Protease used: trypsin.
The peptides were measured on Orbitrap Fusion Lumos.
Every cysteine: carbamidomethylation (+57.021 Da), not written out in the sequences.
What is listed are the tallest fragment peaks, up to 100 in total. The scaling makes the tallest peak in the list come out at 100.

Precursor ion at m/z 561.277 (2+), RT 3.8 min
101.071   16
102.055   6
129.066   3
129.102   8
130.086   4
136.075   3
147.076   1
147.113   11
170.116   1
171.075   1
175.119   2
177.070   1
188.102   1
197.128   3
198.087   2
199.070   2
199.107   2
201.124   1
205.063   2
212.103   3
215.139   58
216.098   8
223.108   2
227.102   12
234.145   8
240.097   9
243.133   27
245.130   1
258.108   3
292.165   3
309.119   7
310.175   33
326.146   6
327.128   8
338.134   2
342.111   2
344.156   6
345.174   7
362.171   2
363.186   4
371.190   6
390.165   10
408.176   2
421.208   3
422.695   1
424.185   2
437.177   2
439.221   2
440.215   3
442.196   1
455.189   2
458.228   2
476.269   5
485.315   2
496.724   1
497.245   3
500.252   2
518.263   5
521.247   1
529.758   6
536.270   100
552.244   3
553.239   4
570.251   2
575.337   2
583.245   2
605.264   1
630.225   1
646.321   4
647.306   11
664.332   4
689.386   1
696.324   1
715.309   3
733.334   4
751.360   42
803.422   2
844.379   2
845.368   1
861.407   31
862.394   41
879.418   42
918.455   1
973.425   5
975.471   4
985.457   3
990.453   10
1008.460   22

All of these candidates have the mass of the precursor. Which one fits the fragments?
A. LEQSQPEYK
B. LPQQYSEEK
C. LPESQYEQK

Chosen: A (LEQSQPEYK).

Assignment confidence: 99%
Fragment ions:
- imm. Q, 101.071
- imm. E, 102.055
- y1-H2O, 129.102
- y1-NH3, 130.086
- imm. Y, 136.075
- y1, 147.113
- internal QS-CO, 188.102
- internal QS-H2O, 198.087
- internal PE-CO, 199.107
- a2, 215.139
- internal QS, 216.098
- internal PE, 227.102
- internal EQ-H2O, 240.097
- b2, 243.133
- internal EQ, 258.108
- y2-H2O, 292.165
- y2, 310.175
- internal QSQ-H2O, 326.146
- internal QSQ, 344.156
- b3, 371.190
- internal PEY, 390.165
- y3-H2O, 421.208
- y3, 439.221
- y7++, 440.215
- b4, 458.228
- y4-H2O, 518.263
- y4, 536.270
- y5-H2O, 646.321
- y5-NH3, 647.306
- y5, 664.332
- y6, 751.360
- y7-H2O, 861.407
- y7-NH3, 862.394
- y7, 879.418
- y8-H2O, 990.453
- y8, 1008.460